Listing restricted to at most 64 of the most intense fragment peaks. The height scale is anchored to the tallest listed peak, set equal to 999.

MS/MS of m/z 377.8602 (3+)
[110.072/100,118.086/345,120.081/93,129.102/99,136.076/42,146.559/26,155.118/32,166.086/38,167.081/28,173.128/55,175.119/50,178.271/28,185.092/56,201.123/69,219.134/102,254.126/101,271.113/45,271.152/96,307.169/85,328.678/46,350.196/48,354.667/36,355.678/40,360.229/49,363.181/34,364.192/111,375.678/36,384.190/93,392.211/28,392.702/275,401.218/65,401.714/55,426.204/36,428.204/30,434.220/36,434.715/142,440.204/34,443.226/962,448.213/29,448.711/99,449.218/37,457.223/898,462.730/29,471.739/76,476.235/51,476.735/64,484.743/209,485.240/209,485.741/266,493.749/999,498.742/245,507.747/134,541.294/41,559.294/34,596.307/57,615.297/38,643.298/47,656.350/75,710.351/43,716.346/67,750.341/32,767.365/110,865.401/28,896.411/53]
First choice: NRWRNGETV, probability 99%
Modifications: none | Chemical formula: C47H74N18O15 | Monoisotopic mass: 1130.5581 Da | Intensity explained: 28% | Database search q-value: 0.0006 | Protein: Kinesin-1 heavy chain (KIF5B, P33176) | Neutral mass: 1130.559 Da | Residues whose order the peaks leave open: N1-R2, W3-R4
Assignments: y(1) (118.09) | y(2) (219.13) | b(2) (271.15) | b(4) 2+ (307.17) | b(5) 2+ (364.19) | b(6) 2+ (392.70) | b(8) 2+ (507.75) | y(2)-H2O (201.12) | b(2)-NH3 (254.13) | b(3)-NH3 (440.20) | b(4)-NH3 (596.31) | b(5)-NH3 (710.35) | b(5)-NH3 2+ (355.68) | b(6)-NH3 (767.37) | b(6)-NH3 2+ (384.19) | b(7)-NH3 (896.41) | b(7)-H2O 2+ (448.21) | b(7)-NH3 2+ (448.71) | b(8)-H2O 2+ (498.74)

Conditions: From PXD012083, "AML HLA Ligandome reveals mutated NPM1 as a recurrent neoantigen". The origin of the sample is Homo sapiens. Conditions of this sample: clinical group: acute myeloid leukemia; extract: HLA-bound peptides (immunoprecipitation). Proteolytic digestion was not part of the sample preparation. The data were collected using HCD fragmentation.